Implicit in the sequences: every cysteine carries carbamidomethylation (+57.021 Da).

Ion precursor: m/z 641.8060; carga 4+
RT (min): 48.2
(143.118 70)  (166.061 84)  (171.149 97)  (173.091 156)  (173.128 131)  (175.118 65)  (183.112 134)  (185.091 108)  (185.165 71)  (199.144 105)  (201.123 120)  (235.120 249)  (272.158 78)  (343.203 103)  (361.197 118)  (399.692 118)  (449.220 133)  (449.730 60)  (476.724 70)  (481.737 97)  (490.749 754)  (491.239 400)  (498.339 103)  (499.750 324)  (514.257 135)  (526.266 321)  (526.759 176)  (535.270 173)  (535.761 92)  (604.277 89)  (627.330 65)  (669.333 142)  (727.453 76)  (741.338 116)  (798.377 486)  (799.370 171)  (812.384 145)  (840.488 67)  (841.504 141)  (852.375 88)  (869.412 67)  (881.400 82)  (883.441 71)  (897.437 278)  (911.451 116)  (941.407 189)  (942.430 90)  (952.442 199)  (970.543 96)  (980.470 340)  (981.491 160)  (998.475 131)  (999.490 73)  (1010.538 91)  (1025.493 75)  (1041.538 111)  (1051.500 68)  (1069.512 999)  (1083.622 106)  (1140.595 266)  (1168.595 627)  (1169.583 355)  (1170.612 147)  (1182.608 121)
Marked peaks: y(1) 175.118, y(2) 361.197, y(4) 604.277, b(6) 627.330, y(5) 741.338, y(6) 812.384, y(13) 2+ 852.375, y(7) 941.407
Candidate: IPSITDPHFIDNCIEAHNEWR, 0.90
Molecular formula: C113H166N32O35S; Monoisotopic mass: 2563.1914 Da; Matched intensity: 8%; From protein: GLIPR1-like protein 1 (GLIPR1L1, Q6UWM5)

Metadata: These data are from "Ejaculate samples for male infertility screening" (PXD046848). The sample was taken from Homo sapiens. Experimental condition: material: whole ejaculate; clinical group: healthy normozoospermic fertile. Cleavage enzyme: trypsin. MS/MS acquired on Q Exactive HF.